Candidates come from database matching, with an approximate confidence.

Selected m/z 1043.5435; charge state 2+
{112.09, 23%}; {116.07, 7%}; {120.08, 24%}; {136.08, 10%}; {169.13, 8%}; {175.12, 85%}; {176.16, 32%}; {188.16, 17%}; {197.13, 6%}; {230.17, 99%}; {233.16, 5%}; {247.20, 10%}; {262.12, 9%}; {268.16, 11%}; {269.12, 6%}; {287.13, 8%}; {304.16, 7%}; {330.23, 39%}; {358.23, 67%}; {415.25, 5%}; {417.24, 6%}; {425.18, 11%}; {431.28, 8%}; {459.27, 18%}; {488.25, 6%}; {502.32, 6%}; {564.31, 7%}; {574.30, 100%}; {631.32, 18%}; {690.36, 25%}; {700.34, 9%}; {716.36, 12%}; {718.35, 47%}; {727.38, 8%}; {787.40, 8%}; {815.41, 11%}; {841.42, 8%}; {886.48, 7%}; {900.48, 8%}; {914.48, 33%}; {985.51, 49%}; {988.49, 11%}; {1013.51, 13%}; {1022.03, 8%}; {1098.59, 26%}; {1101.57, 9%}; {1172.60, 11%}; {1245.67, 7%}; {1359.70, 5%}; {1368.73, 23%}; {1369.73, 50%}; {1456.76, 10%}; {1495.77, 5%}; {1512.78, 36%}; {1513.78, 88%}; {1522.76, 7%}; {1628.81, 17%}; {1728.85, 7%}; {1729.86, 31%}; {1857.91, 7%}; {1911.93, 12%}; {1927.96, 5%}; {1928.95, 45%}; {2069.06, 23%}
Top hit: [TMT6plex]-QTDGSPVALFNYFIER [firm, 99%]
PTMs: a TMT 6/10/11-plex tag on the N-terminus
Precursor mass error: -0.5 ppm
Share of listed intensity explained: 67%
Protein match: Dynein axonemal heavy chain 7 (NEMVEDRAFT_v1g161999, A7RRR2)
Protein positions: 2370-2385
Organism: Nematostella vectensis
Neutral mass: 2085.072 Da
Peak identities: y1 (175.12), y2 (304.16), y3 (417.24), y4 (564.31), y5 (727.38), y6 (841.42), y7 (988.49), y8 (1101.57), y9 (1172.60), y11 (1368.73), y13 (1512.78), y15 (1728.85), b1 (358.23), b2 (459.27), b3 (574.30), b4 (631.32), b5 (718.35), b6 (815.41), b7 (914.48), b8 (985.51), b9 (1098.59), b10 (1245.67), b11 (1359.70), b12 (1522.76), y2-NH3 (287.13), b5-H2O (700.34), a1 (330.23), a2 (431.28), a5 (690.36), a7 (886.48), internal-PV-CO (169.13), internal-PV (197.13), internal-FN (262.12), internal-PVA (268.16), internal-FNY (425.18), immonium R-NH3 (112.09), immonium F (120.08), immonium Y (136.08), cleaved tag (230.17)

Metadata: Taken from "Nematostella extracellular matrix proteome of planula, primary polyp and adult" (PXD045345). Source species: Nematostella vectensis. Experimental condition: material: decellularized mesoglea (extracellular matrix). Proteins were proteolysed with trypsin. Mass spectrometer: Q Exactive.